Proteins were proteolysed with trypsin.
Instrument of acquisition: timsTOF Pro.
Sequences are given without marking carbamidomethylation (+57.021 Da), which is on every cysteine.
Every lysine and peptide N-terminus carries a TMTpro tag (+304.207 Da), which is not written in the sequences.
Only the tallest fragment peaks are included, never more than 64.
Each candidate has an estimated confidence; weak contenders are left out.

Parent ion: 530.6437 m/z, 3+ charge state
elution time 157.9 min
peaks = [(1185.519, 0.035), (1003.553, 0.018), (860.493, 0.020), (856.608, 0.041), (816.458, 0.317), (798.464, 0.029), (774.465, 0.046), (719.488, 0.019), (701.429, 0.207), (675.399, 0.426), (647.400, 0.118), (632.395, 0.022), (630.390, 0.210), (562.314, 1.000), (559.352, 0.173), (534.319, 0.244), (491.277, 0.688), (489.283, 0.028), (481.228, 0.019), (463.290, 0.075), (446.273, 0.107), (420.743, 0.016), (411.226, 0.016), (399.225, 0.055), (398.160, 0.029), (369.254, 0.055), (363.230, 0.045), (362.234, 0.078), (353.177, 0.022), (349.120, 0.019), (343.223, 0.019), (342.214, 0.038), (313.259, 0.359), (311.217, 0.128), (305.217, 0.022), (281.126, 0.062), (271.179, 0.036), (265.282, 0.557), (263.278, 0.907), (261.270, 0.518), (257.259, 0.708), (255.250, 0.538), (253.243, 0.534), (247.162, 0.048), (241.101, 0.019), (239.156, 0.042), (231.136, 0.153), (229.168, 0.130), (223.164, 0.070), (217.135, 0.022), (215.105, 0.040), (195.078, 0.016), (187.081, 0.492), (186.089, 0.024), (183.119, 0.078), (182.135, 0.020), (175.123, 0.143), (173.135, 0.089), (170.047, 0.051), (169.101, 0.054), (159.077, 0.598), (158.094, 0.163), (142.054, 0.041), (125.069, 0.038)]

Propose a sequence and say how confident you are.
GEAIVDAALSALR [almost certain, 99%]

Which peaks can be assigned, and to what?
562.314 → b3
491.277 → b2
675.399 → b4
816.458 → y8
534.319 → a3
630.390 → y6
701.429 → y7
559.352 → y5
158.094 → y1-NH3
647.400 → a4
446.273 → y4
362.234 → b1
399.225 → int(AIVD)
774.465 → b5
342.214 → y3-NH3
271.179 → y2-NH3

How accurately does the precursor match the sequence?
With a calculated m/z of 530.6442, the error comes to -1.0 ppm.

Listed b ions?
b1, b2, b3, b4 and b5.